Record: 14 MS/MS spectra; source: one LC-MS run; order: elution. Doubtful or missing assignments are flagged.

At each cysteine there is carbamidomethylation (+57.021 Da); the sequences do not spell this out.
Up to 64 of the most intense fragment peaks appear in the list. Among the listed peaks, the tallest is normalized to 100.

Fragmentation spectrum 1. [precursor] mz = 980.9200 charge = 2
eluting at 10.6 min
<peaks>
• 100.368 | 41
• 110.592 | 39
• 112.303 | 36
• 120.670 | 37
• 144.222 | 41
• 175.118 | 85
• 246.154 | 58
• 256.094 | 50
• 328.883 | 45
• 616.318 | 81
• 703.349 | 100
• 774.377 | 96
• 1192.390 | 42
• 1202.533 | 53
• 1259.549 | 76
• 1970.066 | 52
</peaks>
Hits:
1. GTDAGGDQGGDQQASGGQQAR (prob. 90%)
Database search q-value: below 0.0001
Ion assignments:
- y1, 175.12
- y2, 246.15
- b3-H2O, 256.09
- y6, 616.32
- y7, 703.35
- y8, 774.38
- y12, 1202.53
- y13, 1259.55

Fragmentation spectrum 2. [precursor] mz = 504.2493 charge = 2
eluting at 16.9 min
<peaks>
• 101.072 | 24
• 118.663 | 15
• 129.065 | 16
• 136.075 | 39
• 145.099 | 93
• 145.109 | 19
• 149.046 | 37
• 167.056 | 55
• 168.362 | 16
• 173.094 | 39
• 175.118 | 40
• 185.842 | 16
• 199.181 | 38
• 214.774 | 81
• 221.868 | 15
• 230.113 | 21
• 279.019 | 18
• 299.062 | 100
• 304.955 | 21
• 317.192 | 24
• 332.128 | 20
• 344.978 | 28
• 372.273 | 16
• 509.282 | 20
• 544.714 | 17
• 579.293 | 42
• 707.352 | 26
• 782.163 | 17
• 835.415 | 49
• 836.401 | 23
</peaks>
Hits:
1. TAGAQFDAAR (prob. 99%)
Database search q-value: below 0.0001
Ion assignments:
- imm. Q, 101.07
- a2, 145.10
- b2, 173.09
- y1, 175.12
- b3, 230.11
- y3, 317.19
- y5, 579.29
- y6, 707.35
- y8, 835.42

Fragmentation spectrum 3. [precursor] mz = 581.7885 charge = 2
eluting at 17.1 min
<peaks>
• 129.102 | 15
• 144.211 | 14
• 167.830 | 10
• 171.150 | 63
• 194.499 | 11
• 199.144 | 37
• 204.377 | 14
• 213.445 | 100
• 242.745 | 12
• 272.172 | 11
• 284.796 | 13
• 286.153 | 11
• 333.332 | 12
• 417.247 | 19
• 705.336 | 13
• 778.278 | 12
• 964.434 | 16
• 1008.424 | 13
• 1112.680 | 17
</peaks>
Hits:
1. VVVCCGAGGVGK (prob. 90%)
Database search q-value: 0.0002
Ion assignments:
- y1-H2O, 129.10
- a2, 171.15
- b2, 199.14
- y5, 417.25
- y8, 705.34
- y10, 964.43

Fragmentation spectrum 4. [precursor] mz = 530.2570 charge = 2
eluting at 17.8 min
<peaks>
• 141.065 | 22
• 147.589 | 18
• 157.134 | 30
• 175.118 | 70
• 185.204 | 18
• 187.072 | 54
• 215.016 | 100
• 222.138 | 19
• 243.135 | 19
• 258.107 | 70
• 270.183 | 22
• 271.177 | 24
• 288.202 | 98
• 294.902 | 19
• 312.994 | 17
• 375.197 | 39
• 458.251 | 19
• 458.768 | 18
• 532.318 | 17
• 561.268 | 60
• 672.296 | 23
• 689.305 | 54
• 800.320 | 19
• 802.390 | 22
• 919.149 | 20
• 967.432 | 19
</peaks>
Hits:
1. ADALQADAER (prob. 99%)
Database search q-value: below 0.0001
Ion assignments:
- y1, 175.12
- b2, 187.07
- b3, 258.11
- y3, 375.20
- y5, 561.27
- y6-NH3, 672.30
- y7, 802.39

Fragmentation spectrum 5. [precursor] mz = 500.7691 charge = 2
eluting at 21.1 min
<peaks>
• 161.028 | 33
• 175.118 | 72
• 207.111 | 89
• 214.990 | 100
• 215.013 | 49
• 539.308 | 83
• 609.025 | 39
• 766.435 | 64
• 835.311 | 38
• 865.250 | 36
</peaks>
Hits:
1. AYNIAGVHR (prob. 90%)
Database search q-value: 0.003
Ion assignments:
- y1, 175.12
- a2, 207.11
- y5, 539.31
- y7, 766.44

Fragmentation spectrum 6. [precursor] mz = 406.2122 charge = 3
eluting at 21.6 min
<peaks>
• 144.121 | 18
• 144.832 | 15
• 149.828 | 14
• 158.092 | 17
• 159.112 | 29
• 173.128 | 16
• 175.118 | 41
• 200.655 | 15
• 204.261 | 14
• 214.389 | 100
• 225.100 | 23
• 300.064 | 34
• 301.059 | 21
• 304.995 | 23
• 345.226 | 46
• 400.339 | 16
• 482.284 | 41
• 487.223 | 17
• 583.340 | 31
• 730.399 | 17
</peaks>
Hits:
1. HSVYFTHGIR (prob. 99%)
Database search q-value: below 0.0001
Ion assignments:
- y1-NH3, 158.09
- y1, 175.12
- b2, 225.10
- y3, 345.23
- y4, 482.28
- b4, 487.22
- y5, 583.34
- y6, 730.40

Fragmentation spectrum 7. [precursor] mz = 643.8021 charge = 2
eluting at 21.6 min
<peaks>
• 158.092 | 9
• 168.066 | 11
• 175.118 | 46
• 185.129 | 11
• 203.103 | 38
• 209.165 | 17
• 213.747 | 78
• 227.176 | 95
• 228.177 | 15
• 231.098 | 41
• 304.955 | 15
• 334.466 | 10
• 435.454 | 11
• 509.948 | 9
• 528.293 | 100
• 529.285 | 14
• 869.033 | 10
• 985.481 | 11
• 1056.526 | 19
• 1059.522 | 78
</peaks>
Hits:
1. TEADNIDPQQR (prob. 90%)
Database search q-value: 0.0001
Ion assignments:
- y1-NH3, 158.09
- y1, 175.12
- a2, 203.10
- b2, 231.10
- y4, 528.29
- y8, 985.48
- y9, 1056.53

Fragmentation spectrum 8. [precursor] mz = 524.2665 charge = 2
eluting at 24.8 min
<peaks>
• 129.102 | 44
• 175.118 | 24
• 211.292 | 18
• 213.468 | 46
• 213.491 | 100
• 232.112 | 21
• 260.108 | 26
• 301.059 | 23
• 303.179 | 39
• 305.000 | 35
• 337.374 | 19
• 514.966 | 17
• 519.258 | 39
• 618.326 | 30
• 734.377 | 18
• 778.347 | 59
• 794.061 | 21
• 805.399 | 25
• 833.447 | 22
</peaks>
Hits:
1. LGVCVTDAGR (prob. 99%)
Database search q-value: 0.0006
Ion assignments:
- y1, 175.12
- y3, 303.18
- y5, 519.26
- y6, 618.33
- y7, 778.35

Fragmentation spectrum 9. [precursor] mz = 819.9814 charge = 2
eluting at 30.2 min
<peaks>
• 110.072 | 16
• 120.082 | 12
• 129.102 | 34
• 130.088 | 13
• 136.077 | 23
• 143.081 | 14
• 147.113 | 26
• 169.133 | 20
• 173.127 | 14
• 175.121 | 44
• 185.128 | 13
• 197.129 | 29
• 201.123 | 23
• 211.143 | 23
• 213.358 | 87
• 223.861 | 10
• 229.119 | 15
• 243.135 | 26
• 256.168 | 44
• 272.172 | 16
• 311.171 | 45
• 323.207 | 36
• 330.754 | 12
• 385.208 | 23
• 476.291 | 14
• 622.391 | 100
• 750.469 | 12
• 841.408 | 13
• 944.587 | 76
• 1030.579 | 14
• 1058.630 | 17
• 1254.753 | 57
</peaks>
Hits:
1. AALEPVNPPKPPPAIK (prob. 90%)
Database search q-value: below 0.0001
Ion assignments:
- y1-H2O, 129.10
- y1-NH3, 130.09
- b2, 143.08
- y1, 147.11
- int. PV-CO, 169.13
- int. AL, 185.13
- int. PV, 197.13
- int. LE, 243.14
- b3, 256.17
- int. PVN, 311.17
- int. PPK, 323.21
- b4, 385.21
- y6, 622.39
- y9, 944.59
- y10, 1058.63
- y12, 1254.75

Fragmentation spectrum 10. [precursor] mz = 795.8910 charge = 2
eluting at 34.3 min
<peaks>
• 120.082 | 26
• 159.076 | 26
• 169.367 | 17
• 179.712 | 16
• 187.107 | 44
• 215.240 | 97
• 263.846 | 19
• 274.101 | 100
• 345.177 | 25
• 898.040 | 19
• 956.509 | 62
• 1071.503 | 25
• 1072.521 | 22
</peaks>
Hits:
1. SADVFDPNTGQIQAK (prob. 60%)
Ion assignments:
- imm. F, 120.08
- b2, 159.08
- b3, 274.10
- y9, 956.51

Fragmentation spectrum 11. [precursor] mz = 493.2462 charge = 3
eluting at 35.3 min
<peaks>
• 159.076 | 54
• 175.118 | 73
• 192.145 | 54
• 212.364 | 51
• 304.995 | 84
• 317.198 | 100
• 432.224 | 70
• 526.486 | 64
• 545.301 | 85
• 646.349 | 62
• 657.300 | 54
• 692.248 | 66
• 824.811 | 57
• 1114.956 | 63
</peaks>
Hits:
1. GASSAASAASATIDAAR (prob. 90%)
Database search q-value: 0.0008
Ion assignments:
- int. AS, 159.08
- y1, 175.12
- y4, 432.22
- y5, 545.30
- y6, 646.35

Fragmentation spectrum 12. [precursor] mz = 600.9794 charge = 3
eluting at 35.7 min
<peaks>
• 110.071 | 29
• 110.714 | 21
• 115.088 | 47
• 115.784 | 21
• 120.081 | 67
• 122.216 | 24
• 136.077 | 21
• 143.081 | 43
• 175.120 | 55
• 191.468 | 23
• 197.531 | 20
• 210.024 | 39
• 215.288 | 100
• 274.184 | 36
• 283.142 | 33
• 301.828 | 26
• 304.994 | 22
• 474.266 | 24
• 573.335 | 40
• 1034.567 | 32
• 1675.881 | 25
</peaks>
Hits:
1. AALSETGHSQFVVAEVR (prob. 90%)
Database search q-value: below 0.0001
Ion assignments:
- imm. H, 110.07
- a2, 115.09
- imm. F, 120.08
- b2, 143.08
- y1, 175.12
- y2, 274.18
- y4, 474.27
- y5, 573.34
- y9, 1034.57

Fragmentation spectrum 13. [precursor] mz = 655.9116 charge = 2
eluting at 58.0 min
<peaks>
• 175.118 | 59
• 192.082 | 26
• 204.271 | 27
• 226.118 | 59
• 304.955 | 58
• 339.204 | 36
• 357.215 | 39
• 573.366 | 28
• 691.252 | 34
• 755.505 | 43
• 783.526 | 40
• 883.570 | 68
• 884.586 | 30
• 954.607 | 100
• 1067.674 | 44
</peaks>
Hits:
1. DKLAQLLVVGVR (prob. 90%)
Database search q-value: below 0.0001
Ion assignments:
- y1, 175.12
- b2-H2O, 226.12
- b3-H2O, 339.20
- b3, 357.22
- y7, 755.51
- y8, 883.57
- y9, 954.61
- y10, 1067.67

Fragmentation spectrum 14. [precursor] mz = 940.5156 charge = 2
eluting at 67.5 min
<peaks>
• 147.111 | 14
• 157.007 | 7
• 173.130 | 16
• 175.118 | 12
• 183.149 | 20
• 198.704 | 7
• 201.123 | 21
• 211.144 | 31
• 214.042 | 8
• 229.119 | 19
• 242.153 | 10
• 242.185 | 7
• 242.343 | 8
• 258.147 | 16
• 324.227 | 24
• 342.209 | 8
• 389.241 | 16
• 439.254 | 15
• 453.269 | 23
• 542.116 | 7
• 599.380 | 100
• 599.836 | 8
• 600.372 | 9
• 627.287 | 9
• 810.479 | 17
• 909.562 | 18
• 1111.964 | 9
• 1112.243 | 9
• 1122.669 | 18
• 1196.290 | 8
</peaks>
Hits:
1. SLGSDNAINVVHATVAALK (prob. 90%)
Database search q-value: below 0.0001
Ion assignments:
- y1, 147.11
- a2, 173.13
- b2, 201.12
- y2-H2O, 242.19
- b3, 258.15
- y8, 810.48
- y9, 909.56
- y11, 1122.67

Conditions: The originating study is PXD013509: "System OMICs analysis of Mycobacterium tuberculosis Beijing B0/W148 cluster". This one is from Mycobacterium tuberculosis. Proteogenomic and multi-omics characterisation of Mycobacterium tuberculosis strain RUS_B0, a representative of the Beijing B0/W148 cluster, compared with reference strain H37Rv. Label-free proteomics of cultured cells was combined with genome and RNA-seq data to find expression differences, correct gene start sites and identify new genes; the H37Rv proteome came from a separate dataset. Proteins were cut into peptides with trypsin. Data were collected on Q Exactive.